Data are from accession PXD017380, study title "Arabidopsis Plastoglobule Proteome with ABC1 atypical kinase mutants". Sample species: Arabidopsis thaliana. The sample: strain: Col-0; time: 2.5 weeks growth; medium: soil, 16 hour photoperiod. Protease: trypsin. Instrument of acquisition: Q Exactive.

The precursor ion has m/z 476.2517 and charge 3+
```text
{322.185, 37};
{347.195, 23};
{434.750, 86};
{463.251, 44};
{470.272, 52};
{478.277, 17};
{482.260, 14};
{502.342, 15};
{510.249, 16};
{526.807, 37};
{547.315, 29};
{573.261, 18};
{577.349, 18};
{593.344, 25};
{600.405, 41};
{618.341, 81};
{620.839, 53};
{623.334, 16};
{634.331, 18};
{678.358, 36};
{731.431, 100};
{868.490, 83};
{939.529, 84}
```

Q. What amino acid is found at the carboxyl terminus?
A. It is lysine (K).

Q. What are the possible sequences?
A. ADGMIAHLASLAEK
Posterior probability: 0.99
Runners-up: none close

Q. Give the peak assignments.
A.
731.431,y7+
434.750,y8++
939.529,y9+
868.490,y8+
618.341,y6+
620.839,y12++
470.272,y9++
526.807,y10++
678.358,y13++
547.315,y5+
347.195,y3+